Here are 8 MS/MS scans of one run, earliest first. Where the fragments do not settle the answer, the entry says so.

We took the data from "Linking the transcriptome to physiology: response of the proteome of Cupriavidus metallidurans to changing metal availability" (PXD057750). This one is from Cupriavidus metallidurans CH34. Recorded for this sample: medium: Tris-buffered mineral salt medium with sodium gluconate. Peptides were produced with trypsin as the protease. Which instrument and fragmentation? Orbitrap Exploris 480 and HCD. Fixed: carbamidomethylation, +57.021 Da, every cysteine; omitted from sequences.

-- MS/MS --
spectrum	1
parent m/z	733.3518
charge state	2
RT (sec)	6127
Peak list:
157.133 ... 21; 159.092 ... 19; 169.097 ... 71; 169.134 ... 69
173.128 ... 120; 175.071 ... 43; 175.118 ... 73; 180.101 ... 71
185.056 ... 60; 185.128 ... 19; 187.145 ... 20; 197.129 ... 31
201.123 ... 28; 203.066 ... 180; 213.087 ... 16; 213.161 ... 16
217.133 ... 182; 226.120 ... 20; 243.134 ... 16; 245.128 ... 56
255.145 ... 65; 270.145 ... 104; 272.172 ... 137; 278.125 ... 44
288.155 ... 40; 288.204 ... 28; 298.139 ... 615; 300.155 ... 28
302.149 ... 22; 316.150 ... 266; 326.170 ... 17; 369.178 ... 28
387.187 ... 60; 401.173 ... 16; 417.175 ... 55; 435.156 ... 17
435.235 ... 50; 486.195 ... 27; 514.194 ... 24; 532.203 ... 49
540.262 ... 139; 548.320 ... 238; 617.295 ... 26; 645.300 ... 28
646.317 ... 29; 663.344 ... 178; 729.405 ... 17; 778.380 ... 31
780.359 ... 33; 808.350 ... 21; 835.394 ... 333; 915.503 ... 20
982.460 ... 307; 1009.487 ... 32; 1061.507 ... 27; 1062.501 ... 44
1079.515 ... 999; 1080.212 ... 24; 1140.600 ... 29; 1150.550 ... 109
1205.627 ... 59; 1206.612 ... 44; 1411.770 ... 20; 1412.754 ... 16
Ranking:
1) DSLAPFGDDLYPR, almost certain
Molecular formula: C66H96N16O22; Bonds covered: 11 of 12; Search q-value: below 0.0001
Ions assigned:
- 175.118: y1 +R
- 272.172: y2 +P
- 435.235: y3 +Y
- 548.320: y4 +L
- 663.344: y5 +D
- 778.380: y6 +D
- 835.394: y7 +G
- 982.460: y8 +F
- 1079.515: y9 +P
- 540.262: y9^2+
- 1150.550: y10 +A
- 203.066: b2 +DS
- 316.150: b3 +L
- 387.187: b4 +A
- 255.145: y2-17
- 646.317: y5-17
- 1061.507: y9-18
- 185.056: b2-18
- 298.139: b3-18
- 369.178: b4-18
- 175.071: a2
- 288.155: a3
- 157.133: internal LA-28
- 169.097: internal AP
- 173.128: internal SL-28
- 185.128: internal LA
- 201.123: internal SL
- 217.133: internal PF-28
- 245.128: internal PF
- 302.149: internal PFG
- 417.175: internal PFGD
- 532.203: internal PFGDD

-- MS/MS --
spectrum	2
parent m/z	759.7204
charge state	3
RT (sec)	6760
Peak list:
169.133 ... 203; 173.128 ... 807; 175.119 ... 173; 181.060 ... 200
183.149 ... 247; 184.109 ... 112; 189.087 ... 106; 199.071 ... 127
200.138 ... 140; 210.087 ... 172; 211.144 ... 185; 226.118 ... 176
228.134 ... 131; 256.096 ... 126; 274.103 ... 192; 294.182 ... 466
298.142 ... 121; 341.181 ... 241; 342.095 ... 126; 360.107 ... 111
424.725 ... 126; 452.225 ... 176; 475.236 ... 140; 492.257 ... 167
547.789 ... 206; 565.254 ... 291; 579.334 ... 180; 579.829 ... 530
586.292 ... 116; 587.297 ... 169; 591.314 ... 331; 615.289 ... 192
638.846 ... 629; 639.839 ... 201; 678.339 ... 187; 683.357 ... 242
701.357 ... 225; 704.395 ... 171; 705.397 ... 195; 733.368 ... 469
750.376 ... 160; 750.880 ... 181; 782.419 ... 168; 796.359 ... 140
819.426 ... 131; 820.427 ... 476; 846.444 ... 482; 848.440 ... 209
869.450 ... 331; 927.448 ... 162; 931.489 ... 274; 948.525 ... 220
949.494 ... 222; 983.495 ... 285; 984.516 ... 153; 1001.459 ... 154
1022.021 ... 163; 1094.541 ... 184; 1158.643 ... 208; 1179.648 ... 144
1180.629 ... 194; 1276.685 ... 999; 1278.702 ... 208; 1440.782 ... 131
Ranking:
1) ESGIGTGVHYPPVHLFTYFR, highly likely
Molecular formula: C108H153N27O28; Bonds covered: 9 of 19; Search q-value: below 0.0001
Ions assigned:
- 175.119: y1 +R
- 586.292: y4 +TYF
- 733.368: y5 +F
- 846.444: y6 +L
- 983.495: y7 +H
- 492.257: y7^2+
- 1179.648: y9 +PV
- 1276.685: y10 +P
- 638.846: y10^2+
- 274.103: b3 +ESG
- 701.357: b8
- 1001.459: b10 +HY
- 1022.021: y18-18^2+
- 199.071: b2-18
- 256.096: b3-18
- 189.087: a2
- 228.134: internal GIG
- 294.182: internal PPV

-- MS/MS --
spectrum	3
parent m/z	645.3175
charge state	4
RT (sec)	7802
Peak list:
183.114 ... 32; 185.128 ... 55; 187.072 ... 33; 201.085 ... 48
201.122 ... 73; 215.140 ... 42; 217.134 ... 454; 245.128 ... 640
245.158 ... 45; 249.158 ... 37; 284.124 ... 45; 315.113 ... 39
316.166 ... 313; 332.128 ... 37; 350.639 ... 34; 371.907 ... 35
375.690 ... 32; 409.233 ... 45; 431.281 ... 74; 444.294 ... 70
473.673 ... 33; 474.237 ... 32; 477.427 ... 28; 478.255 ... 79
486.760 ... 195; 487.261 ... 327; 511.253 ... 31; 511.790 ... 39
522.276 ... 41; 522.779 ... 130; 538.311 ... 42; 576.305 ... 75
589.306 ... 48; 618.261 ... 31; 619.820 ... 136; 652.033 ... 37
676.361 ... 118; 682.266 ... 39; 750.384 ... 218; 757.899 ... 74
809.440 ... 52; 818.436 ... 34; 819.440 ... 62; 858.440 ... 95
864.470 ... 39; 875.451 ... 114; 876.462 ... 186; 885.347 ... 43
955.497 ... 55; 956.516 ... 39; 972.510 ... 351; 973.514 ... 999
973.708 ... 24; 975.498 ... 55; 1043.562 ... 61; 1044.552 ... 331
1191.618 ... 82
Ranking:
1) CATIGDVFAEYLSEGRPGFVPHR, highly likely
Molecular formula: C115H172N32O34S; Bonds covered: 8 of 22; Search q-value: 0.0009
Ions assigned:
- 409.233: y3 +PHR
- 809.440: y7
- 511.790: y9^2+ +GR
- 576.305: y10^2+ +E
- 619.820: y11^2+ +S
- 676.361: y12^2+ +L
- 757.899: y13^2+ +Y
- 618.261: b6
- 972.510: y17-17^2+
- 315.113: b3-18

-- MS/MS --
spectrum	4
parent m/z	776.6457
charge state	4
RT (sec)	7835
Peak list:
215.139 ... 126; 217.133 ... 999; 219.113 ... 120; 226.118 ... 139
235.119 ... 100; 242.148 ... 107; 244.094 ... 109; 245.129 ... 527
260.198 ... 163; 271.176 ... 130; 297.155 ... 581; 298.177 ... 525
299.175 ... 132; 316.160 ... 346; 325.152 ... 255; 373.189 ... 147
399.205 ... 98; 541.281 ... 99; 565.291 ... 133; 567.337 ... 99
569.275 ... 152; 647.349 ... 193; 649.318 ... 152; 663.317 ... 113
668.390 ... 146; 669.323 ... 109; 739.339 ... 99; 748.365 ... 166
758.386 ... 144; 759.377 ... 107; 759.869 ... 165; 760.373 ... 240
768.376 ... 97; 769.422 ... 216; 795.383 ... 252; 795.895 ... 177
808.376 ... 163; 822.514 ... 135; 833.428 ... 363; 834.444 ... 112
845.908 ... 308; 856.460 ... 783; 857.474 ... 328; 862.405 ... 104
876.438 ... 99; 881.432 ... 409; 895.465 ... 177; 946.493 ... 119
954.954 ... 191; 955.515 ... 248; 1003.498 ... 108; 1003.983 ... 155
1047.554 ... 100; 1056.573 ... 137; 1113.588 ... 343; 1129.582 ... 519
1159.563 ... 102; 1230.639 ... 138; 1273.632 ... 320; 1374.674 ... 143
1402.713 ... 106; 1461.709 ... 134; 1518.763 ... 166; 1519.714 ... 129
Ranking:
1) TTLIGAMLVEKGEADGMICGTVSTTAAHLR, highly likely
Molecular formula: C130H223N37O44S3; Bonds covered: 10 of 29; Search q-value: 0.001
Ions assigned:
- 567.337: y5
- 668.390: y6 +T
- 769.422: y7 +T
- 856.460: y8 +S
- 955.515: y9 +V
- 1056.573: y10 +T
- 1113.588: y11 +G
- 1273.632: y12 +C
- 759.377: y14^2+ +MI
- 768.376: y22^3+
- 271.176: y2-17
- 298.177: b3-18
- 1159.563: b23-17^2+
- 242.148: internal IGA
- 244.094: internal ADG
- 373.189: internal IGAM

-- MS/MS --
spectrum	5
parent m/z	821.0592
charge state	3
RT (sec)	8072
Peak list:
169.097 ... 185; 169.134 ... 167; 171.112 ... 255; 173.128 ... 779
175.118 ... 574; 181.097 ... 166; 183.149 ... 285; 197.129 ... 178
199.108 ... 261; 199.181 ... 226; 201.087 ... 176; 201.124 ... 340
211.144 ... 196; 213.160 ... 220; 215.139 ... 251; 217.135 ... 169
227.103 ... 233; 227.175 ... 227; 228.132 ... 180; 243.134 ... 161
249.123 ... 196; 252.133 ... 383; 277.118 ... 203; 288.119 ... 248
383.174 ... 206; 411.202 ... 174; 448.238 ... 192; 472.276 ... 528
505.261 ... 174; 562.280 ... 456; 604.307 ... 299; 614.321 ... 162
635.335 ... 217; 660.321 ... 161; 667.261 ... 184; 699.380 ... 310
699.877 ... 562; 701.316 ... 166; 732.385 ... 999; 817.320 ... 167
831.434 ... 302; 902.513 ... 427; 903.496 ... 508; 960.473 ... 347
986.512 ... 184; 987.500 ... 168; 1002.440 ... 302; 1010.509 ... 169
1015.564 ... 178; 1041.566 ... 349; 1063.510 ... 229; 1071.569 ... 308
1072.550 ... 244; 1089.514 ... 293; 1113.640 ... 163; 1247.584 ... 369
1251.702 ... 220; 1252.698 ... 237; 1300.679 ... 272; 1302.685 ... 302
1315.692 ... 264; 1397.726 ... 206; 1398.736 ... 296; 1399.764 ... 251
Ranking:
1) ELWLDSEEIVSAEEVQNSLDR, highly likely
Molecular formula: C105H165N27O41; Bonds covered: 8 of 20; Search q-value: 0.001
Ions assigned:
- 175.118: y1 +R
- 604.307: y5
- 831.434: y7 +VQ
- 960.473: y8 +E
- 1089.514: y9 +E
- 1247.584: y11 +SA
- 243.134: b2 +EL
- 1002.440: b8
- 411.202: b3-18
- 215.139: a2
Likely also present: TVPTMGAGWCPPGMLGIGIGGTAEK (3+, m/z 820.07): b2 201.124, y4 448.238, y5 505.261, y6 562.280, y8 732.385

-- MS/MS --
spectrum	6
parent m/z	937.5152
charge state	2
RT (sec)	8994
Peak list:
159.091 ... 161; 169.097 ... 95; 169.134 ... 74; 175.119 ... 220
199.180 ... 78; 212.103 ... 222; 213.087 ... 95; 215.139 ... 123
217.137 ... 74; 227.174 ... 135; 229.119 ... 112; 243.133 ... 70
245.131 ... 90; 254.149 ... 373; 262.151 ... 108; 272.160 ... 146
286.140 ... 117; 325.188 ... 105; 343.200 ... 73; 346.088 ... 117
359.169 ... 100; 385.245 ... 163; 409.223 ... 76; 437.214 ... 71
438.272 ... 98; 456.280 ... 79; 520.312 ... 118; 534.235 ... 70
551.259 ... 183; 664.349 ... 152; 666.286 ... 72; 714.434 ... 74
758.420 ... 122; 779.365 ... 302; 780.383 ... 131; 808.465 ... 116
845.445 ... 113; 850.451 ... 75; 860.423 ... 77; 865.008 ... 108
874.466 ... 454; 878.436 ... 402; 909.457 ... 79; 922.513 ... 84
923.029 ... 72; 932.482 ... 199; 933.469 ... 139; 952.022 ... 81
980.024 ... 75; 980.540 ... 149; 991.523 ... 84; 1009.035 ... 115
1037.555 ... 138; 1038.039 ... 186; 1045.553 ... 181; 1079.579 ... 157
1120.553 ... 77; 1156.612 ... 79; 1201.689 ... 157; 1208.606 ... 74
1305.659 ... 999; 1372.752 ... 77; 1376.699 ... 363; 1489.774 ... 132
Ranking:
1) GTILLAPEGINMFLAGTR, highly likely
Molecular formula: C84H140N22O24S; Bonds covered: 8 of 17; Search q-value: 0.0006
Ions assigned:
- 175.119: y1 +R
- 909.457: y8
- 1079.579: y10 +GI
- 1208.606: y11 +E
- 1305.659: y12 +P
- 1376.699: y13 +A
- 1489.774: y14 +L
- 272.160: b3 +GTI
- 385.245: b4 +L
- 254.149: b3-18

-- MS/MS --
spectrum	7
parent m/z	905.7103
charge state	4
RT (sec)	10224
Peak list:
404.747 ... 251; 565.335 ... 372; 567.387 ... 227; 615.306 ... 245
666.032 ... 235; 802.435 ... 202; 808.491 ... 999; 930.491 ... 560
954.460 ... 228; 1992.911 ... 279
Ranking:
1) VPYIITDAGPLCESEVIDEYIEAAYPGSPLLPK, about even
Ions assigned:
- 567.387: y5
- 808.491: y8 +PGS
- 404.747: y8^2+
- 802.435: b7
- 930.491: b9 +AG
- 565.335: internal PGSPLL

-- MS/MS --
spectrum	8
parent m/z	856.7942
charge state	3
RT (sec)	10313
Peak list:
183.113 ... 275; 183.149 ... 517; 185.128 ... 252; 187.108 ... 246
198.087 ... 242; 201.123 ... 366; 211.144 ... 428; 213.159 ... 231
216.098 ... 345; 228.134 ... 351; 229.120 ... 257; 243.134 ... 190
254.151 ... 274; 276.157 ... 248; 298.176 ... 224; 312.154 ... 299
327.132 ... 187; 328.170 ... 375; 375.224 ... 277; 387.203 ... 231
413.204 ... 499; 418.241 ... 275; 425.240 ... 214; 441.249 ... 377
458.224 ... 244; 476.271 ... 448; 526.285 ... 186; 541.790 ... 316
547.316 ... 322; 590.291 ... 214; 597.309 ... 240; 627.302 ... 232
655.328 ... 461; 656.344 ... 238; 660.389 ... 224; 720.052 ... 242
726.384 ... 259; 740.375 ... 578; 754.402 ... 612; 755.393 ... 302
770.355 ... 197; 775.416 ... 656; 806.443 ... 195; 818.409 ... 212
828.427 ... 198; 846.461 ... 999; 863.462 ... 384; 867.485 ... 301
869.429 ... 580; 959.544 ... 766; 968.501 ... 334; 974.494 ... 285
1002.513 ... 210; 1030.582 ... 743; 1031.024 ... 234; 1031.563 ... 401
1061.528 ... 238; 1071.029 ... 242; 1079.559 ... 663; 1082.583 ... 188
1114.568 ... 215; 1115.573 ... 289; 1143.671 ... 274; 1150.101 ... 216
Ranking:
1) VDPLSDIEVINTELALADLATVEK, almost certain
Molecular formula: C113H190N26O41; Bonds covered: 16 of 23; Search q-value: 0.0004
Ions assigned:
- 276.157: y2 +EK
- 375.224: y3 +V
- 476.271: y4 +T
- 547.316: y5 +A
- 660.389: y6 +L
- 775.416: y7 +D
- 846.461: y8 +A
- 959.544: y9 +L
- 1030.582: y10 +A
- 1143.671: y11 +L
- 312.154: b3 +VDP
- 425.240: b4 +L
- 627.302: b6 +SD
- 740.375: b7 +I
- 869.429: b8 +E
- 968.501: b9 +V
- 187.108: a2
- 298.176: internal PLS
- 413.204: internal DPLS
- 458.224: internal INTE
- 526.285: internal PLSDI
- 655.328: internal PLSDIE